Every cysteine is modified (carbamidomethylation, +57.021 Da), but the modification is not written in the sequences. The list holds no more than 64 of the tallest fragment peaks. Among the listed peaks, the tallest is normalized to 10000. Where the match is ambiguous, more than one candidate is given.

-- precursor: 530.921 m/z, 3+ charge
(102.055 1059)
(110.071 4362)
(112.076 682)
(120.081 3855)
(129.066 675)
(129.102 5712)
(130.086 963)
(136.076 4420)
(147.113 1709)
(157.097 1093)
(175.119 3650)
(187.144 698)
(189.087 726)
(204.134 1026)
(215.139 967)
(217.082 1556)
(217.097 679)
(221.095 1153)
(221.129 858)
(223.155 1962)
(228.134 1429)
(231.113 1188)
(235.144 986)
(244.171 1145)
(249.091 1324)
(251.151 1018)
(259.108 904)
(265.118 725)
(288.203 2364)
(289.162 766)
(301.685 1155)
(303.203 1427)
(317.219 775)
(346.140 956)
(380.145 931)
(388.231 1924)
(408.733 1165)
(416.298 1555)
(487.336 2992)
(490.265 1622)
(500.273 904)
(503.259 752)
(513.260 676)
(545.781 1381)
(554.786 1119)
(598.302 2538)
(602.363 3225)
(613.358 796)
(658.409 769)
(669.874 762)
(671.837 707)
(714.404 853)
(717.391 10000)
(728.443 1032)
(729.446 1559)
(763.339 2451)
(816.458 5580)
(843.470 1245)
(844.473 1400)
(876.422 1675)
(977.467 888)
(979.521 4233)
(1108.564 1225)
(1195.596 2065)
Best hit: M(+15.99)TFSEYVDDAKIR - 99%
Elemental formula: C69H107N17O24S; Intensity explained: 56%; Precursor neutral mass: 1589.741 Da
Peak assignments:
(102.055 1059) immonium E
(110.071 4362) unassigned
(112.076 682) unassigned
(120.081 3855) immonium F
(129.066 675) unassigned
(129.102 5712) unassigned
(130.086 963) unassigned
(136.076 4420) immonium Y
(147.113 1709) unassigned
(157.097 1093) unassigned
(175.119 3650) y1+
(187.144 698) unassigned
(189.087 726) internal SE-CO
(204.134 1026) unassigned
(215.139 967) unassigned
(217.082 1556) internal SE
(217.097 679) unassigned
(221.095 1153) a2+
(221.129 858) unassigned
(223.155 1962) unassigned
(228.134 1429) unassigned
(231.113 1188) unassigned
(235.144 986) unassigned
(244.171 1145) y4++
(249.091 1324) b2+
(251.151 1018) unassigned
(259.108 904) unassigned
(265.118 725) unassigned
(288.203 2364) y2+
(289.162 766) unassigned
(301.685 1155) y5++
(303.203 1427) unassigned
(317.219 775) unassigned
(346.140 956) unassigned
(380.145 931) internal SEY
(388.231 1924) unassigned
(408.733 1165) y7++
(416.298 1555) y3+
(487.336 2992) y4+
(490.265 1622) y8++
(500.273 904) unassigned
(503.259 752) unassigned
(513.260 676) unassigned
(545.781 1381) y9-H2O++
(554.786 1119) y9++
(598.302 2538) y10++
(602.363 3225) y5+
(613.358 796) unassigned
(658.409 769) unassigned
(669.874 762) unassigned
(671.837 707) y11++
(714.404 853) unassigned
(717.391 10000) y6+
(728.443 1032) unassigned
(729.446 1559) unassigned
(763.339 2451) unassigned
(816.458 5580) y7+
(843.470 1245) unassigned
(844.473 1400) unassigned
(876.422 1675) unassigned
(977.467 888) unassigned
(979.521 4233) y8+
(1108.564 1225) y9+
(1195.596 2065) y10+

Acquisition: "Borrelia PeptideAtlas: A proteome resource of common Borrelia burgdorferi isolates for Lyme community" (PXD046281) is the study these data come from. Sample source (organism): Borreliella burgdorferi. Sample details: run type: fraction series; strain: B31-5A4; extract: total proteome, high pH reversed-phase fractionation; fraction: fraction 14.